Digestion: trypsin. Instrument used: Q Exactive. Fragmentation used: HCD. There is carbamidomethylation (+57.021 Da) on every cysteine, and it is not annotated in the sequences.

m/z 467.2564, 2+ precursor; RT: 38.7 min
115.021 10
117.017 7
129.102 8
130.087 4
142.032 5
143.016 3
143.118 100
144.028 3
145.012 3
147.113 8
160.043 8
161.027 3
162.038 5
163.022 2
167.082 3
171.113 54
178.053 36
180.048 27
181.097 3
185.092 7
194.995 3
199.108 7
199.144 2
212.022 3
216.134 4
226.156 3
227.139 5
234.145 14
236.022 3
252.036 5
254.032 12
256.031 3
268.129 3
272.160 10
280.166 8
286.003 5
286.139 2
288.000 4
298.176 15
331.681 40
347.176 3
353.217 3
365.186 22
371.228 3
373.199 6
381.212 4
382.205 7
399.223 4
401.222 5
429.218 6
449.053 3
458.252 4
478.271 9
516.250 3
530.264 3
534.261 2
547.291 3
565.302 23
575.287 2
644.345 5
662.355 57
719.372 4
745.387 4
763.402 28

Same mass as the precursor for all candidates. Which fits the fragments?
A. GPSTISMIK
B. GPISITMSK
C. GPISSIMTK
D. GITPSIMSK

Which one? D, GITPSIMSK. Counting the matched b and y ions gives 2 for A, 3 for B, 1 for C and 11 for D.

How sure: 99%
Fragment assignments:
147.113	y1+
234.145	y2+
365.186	y3+
478.271	y4+
565.302	y5+
662.355	y6+
331.681	y6++
763.402	y7+
382.205	y7++
171.113	b2+
272.160	b3+
129.102	y1-H2O+
130.087	y1-NH3+
216.134	y2-H2O+
347.176	y3-H2O+
547.291	y5-H2O+
644.345	y6-H2O+
745.387	y7-H2O+
373.199	y7-H2O++
143.118	a2+
458.252	prec-H2O++
167.082	int(PS-H2O)
181.097	int(TP-H2O)
185.092	int(PS)
199.108	int(TP)
268.129	int(TPS-H2O)
280.166	int(PSI-H2O)
286.139	int(TPS)
298.176	int(PSI)
399.223	int(ITPS)
429.218	int(PSIM)
516.250	int(PSIMS)